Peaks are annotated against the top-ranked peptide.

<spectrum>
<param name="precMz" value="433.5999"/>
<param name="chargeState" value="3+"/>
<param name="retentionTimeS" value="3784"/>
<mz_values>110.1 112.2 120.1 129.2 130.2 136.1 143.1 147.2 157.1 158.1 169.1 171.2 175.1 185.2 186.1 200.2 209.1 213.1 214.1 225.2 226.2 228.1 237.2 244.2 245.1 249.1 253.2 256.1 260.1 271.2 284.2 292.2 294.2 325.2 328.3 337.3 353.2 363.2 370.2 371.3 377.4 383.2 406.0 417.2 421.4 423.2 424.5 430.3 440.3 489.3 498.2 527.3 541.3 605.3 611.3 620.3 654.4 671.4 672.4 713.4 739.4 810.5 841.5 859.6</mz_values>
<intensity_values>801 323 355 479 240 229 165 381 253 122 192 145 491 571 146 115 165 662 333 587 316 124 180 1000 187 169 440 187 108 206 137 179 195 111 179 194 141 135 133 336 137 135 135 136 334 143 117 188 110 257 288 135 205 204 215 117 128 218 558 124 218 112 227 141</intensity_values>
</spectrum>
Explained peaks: 147.2 [y1]; 244.2 [y2]; 440.3 [y4]; 527.3 [y5]; 713.4 [y7]; 810.5 [y8]; 406.0 [y8 2+]; 253.2 [b2]; 489.3 [b4]; 337.3 [b6 2+]; 859.6 [b8]; 430.3 [b8 2+]; 129.2 [y1-H2O]; 325.2 [y3-H2O]; 421.4 [b8-H2O 2+]; 112.2 [a1]; 225.2 [a2]; 110.1 [Imm-H]
Proposed sequence: (+26.02)-LLVHPSVSPVPK 85%
Calculated monoisotopic mass: 1297.7758 Da
Matched intensity: 37%
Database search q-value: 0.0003
Neutral mass: 1297.778 Da

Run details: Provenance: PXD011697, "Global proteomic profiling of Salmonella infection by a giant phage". Organism(s): Salmonella phage SPN3US. Sample conditions: material: cells; medium: M9CA medium with glucose. The sample was digested using trypsin. Run on Orbitrap Fusion Lumos. The fragment scans are low resolution (about ±0.5 m/z).